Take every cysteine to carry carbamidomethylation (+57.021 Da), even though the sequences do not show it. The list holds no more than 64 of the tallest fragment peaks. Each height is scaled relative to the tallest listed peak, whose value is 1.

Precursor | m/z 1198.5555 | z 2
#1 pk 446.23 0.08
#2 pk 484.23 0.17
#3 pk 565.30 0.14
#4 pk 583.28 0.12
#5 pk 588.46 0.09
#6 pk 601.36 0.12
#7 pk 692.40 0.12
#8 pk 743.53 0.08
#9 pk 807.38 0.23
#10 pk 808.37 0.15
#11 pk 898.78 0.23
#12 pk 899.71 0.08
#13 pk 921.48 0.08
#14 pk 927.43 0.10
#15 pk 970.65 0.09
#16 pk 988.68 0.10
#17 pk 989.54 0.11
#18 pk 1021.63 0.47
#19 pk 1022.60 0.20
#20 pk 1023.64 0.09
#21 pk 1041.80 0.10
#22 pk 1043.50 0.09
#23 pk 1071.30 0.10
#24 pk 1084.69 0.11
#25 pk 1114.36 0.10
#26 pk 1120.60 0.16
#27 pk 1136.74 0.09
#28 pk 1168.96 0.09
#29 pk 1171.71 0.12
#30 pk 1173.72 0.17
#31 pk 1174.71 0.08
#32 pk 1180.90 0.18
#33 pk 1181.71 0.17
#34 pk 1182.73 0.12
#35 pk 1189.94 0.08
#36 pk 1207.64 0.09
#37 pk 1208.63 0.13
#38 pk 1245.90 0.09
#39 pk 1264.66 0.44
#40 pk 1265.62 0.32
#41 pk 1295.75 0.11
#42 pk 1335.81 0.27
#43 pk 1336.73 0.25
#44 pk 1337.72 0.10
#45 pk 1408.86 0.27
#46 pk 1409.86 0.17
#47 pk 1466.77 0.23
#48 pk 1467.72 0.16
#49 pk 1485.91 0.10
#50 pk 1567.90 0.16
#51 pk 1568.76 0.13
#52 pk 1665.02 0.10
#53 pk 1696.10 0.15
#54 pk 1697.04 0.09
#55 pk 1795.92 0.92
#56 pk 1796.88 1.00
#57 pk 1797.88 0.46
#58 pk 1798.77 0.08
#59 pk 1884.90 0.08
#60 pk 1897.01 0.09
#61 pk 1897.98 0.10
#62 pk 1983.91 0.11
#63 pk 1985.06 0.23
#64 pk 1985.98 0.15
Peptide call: EALVSTPMTMAGSVTLDDMDPSK
Conf.: near certain
Molecular formula: C99H166N24O38S3; Monoisotopic mass: 2395.0957 Da; Precursor mass error: +0.3 ppm; Explained intensity: 56%; From protein: Uncharacterized protein (L860_07340, A0A9X5LT08); Protein positions: 43-65; Organism: Cutibacterium granulosum; Observed mass: 2395.096 Da; Residues the ladder does not order: E1-V4, P7-M8, T15-L16, D18-M19, D20-K23
Annotated peaks: 1796.88 y17+ isotope, 1795.92 y17+, 1021.63 y9+, 1264.66 y12+, 1265.62 y12+ isotope, 1335.81 y13+, 1336.73 y13+ isotope, 807.38 y7+, 1466.77 y14+, 898.78 y17++, 1022.60 y9+ isotope, 1120.60 y10+, 1467.72 y14+ isotope, 1567.90 y15+, 808.37 y7+ isotope, 1568.76 y15+ isotope, 601.36 b6+, 1171.71 b12-H2O+, 692.40 y6+, 1983.91 y19+, 1897.98 y18+ isotope, 1897.01 y18+, 1043.50 b10-H2O+, 1207.64 y11+, 1189.94 precursor-H2O++, 446.23 y4+

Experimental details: In terms of species, the sample is from Cutibacterium granulosum DSM 20700. Digestion was done with trypsin. These are CID spectra acquired on Orbitrap Fusion Lumos. MS2 resolution: low (0.5 m/z tolerance).